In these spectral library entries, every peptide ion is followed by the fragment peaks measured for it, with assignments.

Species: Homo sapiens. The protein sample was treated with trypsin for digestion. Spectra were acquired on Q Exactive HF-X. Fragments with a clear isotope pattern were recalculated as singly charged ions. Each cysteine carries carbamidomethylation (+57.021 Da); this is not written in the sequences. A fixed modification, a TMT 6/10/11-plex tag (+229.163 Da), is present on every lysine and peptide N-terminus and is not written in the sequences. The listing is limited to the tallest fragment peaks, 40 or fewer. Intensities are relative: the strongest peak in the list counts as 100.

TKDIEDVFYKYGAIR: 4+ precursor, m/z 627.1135
-----
2505.440; 100 (precursor)
2350.320; 80
2348.314; 26
2332.302; 16
2277.277; 7
2219.247; 9
2197.214; 13
2195.208; 12
2191.190; 17
2147.205; 16 (b12)
2120.153; 6
1927.118; 12 (b10)
1703.945; 15
1590.860; 5
1460.820; 7 (y10)
1406.798; 10 (b8)
1345.786; 28 (y9)
1259.728; 14 (b7)
1246.717; 8 (y8)
1190.668; 6
1160.660; 61 (b6)
1100.625; 5 (b13-18^2)
1097.613; 8
1089.595; 8
1045.632; 9 (b5)
1005.541; 6
804.484; 7
803.505; 50 (b3)
731.520; 6
691.400; 5
642.404; 6
579.327; 5 (y5)
271.177; 5 (y2-17)
246.157; 12
230.171; 35 (tag ion)
175.119; 39 (y1)
158.093; 6 (y1-17)
136.076; 16 (immonium Y)
120.081; 9 (immonium F)
110.072; 12
-----
How sure: very high, 99%